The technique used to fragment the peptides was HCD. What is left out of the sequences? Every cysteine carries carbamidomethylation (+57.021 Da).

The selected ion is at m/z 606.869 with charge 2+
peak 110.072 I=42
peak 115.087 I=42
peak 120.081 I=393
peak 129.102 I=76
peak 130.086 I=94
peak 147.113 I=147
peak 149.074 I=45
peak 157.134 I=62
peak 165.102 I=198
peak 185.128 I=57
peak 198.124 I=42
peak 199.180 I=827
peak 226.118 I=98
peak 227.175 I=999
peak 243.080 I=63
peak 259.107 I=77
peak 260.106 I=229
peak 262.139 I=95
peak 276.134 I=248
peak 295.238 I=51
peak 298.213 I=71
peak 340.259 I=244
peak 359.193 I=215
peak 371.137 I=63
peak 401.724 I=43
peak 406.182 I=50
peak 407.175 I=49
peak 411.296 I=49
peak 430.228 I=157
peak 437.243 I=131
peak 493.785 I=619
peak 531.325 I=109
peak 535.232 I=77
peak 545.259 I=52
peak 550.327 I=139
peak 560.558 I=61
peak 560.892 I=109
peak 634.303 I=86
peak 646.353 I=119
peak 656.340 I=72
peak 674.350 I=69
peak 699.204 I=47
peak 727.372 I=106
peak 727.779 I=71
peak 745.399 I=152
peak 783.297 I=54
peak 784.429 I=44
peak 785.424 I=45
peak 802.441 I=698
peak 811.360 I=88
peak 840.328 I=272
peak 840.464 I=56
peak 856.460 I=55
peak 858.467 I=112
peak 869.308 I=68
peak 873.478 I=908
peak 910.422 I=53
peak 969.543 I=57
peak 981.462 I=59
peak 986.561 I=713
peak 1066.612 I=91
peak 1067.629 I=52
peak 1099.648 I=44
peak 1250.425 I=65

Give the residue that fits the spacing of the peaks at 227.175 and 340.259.
The spacing of 113.084 matches leucine or isoleucine (L/I), whose residue mass is 113.084.

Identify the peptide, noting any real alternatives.
1. LLLAGVDRLDK (0.99)

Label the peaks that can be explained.
- 129.102: y1-H2O
- 130.086: y1-NH3
- 147.113: y1
- 157.134: int. LA-CO
- 185.128: int. LA
- 199.180: a2
- 227.175: b2
- 262.139: y2
- 298.213: int. LLA
- 340.259: b3
- 401.724: y7²⁺
- 411.296: b4
- 437.243: y8²⁺
- 493.785: y9²⁺
- 531.325: y4
- 550.327: y10²⁺
- 646.353: y5
- 784.429: y7-H2O
- 802.441: y7
- 873.478: y8
- 969.543: y9-NH3
- 986.561: y9
- 1099.648: y10

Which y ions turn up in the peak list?
y1, y2, y4, y5, y7, y8, y9 and y10.

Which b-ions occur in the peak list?
b2, b3 and b4.

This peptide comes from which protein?
Protein phosphatase methylesterase 1 (PPME1, Q9Y570), residues 318 to 328.

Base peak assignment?
m/z 227.175 represents b2, namely the first 2 residues (LL), charge 1+.